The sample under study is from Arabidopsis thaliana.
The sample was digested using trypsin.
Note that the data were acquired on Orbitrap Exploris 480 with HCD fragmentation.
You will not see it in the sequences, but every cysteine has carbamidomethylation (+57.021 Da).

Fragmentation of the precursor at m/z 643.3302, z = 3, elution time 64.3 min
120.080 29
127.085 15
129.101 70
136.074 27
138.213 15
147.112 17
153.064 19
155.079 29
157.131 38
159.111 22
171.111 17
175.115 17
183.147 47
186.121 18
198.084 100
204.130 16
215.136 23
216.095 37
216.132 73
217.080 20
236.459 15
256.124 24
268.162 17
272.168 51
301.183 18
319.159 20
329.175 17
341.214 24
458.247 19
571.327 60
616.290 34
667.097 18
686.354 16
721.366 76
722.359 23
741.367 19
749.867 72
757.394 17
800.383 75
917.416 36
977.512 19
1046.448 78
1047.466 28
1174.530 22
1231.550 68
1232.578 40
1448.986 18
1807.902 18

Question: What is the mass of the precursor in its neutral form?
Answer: Result 1926.969 Da; calc: (m/z − 1.00728) × 3.

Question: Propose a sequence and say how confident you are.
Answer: GSAITGPIGKECADLWPR
Reliability: 99%

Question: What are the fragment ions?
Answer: 175.115 -> y1 | 272.168 -> y2 | 458.247 -> y3 | 571.327 -> y4 | 686.354 -> y5 | 757.394 -> y6 | 917.416 -> y7 | 1046.448 -> y8 | 616.290 -> y10^2+ | 749.867 -> y13^2+ | 800.383 -> y14^2+ | 216.095 -> b3 | 329.175 -> b4 | 198.084 -> b3-H2O | 301.183 -> a4 | 256.124 -> internal TGP | 268.162 -> internal GPI

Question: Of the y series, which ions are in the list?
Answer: y1, y2, y3, y4, y5, y6, y7, y8, y10, y13 and y14.

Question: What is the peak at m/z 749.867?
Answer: m/z: 749.867 | Ion: y13^2+ | Description: the last 13 residues (GPIGKECADLWPR), charge 2+

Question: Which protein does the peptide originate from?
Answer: Large ribosomal subunit protein uL14x/uL14z/uL14y (RPL23A, P49690), residues 114 to 131 (not unique: other genes encoding it, 2).